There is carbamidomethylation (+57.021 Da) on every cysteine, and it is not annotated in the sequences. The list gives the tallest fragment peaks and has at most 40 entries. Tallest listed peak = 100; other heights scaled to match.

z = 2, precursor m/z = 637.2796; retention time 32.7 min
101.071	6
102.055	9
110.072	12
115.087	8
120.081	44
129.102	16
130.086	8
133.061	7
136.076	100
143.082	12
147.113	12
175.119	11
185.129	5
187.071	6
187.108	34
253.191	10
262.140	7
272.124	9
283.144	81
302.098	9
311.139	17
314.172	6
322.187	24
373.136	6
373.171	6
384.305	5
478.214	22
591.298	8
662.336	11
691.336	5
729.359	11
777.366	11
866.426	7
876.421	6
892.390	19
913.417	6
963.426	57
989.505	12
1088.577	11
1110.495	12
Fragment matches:
147.11  y1 +K
262.14  y2 +D
478.21  y4 +SE
591.30  y5 +L
662.34  y6 +A
777.37  y7 +D
892.39  y8 +D
963.43  y9 +A
1110.50  y10 +F
311.14  b2 +YF
129.10  y1-H2O
130.09  y1-NH3
373.17  y3-H2O
283.14  a2
185.13  internal AL
187.07  internal AD
302.10  internal ADD
373.14  internal ADDA
102.06  imm(E)
120.08  imm(F)
136.08  imm(Y)
Best match: YFADDALSEDK 0.90
Mods: none; Chemical formula: C56H80N12O22; Error: -5.0 ppm; Bond coverage: 9 of 10; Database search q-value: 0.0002; Protein match: Inosine-5'-monophosphate dehydrogenase (guaB, P9WKI7); Position in protein: 444-454; Taxon: Mycobacterium tuberculosis; Observed mass: 1272.545 Da; Order not fixed by the main ion series: S8-E9

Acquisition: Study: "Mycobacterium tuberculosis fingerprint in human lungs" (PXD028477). The study's record names Homo sapiens and Mycobacterium tuberculosis H37Rv. The proteins were cleaved with trypsin. The mass spectrometer was Q Exactive HF-X.